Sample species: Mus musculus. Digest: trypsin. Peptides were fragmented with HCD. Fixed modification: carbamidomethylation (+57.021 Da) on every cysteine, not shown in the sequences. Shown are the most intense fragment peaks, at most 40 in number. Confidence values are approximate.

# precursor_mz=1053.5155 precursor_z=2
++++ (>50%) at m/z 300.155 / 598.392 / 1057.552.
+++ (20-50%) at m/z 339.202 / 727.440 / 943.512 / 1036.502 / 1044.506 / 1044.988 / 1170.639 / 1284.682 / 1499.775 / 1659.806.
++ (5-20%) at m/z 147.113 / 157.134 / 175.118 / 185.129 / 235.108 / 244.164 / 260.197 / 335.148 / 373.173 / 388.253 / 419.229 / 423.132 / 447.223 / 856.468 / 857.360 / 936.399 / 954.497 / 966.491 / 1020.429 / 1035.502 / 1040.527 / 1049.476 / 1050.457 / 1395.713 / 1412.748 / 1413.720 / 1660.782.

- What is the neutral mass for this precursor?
  In daltons, 2105.016, from (m/z − 1.00728) × 2.

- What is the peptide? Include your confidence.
  1) ALDFCSQNINSEEPLQLK (99%)

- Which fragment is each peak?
  y1 at 147.11 | a2 at 157.13 | b2 at 185.13 | y2 at 260.20 | b3 at 300.16 | internal-PLQ at 339.20 | y3 at 388.25 | a4 at 419.23 | internal-DFC at 423.13 | b4 at 447.22 | y5 at 598.39 | y6 at 727.44 | y7 at 856.47 | b8 at 936.40 | y8 at 943.51 | y9-17 at 1040.53 | parent-18^2 at 1044.51 | parent-17^2 at 1044.99 | b9 at 1049.48 | y9 at 1057.55 | y10 at 1170.64 | y11 at 1284.68 | y12-17 at 1395.71 | y12 at 1412.75 | y13 at 1499.78 | y14 at 1659.81

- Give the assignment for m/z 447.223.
  The ion observed at m/z 447.223 is b4. It represents the first 4 residues (ALDF), charge 1+.

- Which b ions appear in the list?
  b2, b3, b4, b8 and b9.